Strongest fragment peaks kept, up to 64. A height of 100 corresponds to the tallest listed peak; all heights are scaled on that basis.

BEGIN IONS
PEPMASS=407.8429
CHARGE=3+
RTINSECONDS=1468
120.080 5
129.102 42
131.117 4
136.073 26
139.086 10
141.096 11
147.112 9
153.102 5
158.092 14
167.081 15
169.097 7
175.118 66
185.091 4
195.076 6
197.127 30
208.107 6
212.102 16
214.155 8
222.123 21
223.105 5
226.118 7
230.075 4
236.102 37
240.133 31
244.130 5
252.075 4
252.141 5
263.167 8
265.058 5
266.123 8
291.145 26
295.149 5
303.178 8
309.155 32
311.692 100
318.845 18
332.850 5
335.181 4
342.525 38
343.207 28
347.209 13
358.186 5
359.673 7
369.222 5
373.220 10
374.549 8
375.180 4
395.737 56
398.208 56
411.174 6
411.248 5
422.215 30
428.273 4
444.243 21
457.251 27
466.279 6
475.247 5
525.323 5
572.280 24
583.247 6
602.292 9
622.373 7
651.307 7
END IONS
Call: S(ph)PS(ph)PAPPPRR
Match confidence: very high, 99%
Modifications: phosphorylation on S1 and phosphorylation on S3; Monoisotopic mass: 1220.5104 Da; Explained intensity: 31%; Backbone bonds with an ion: 7 of 9; From protein: Serine/arginine repetitive matrix protein 1 (SRRM1, Q8IYB3); Position in protein: 560-569; Organism: Homo sapiens; Order taken from the database: S1-P2, P8-R9
What each peak is:
158.09: y1-NH3
167.08: b2-H3PO4
175.12: y1
263.17: y4++
265.06: b2
303.18: y5-NH3++
311.69: y5++
347.21: y6++
375.18: parent-H3PO4+++
395.74: y7++
411.25: y3-NH3
428.27: y3
525.32: y4
622.37: y5

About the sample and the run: The material is from Homo sapiens. Sample details: material: cancer cell line. Proteins were cut into peptides with trypsin. Instrument = Q Exactive Plus.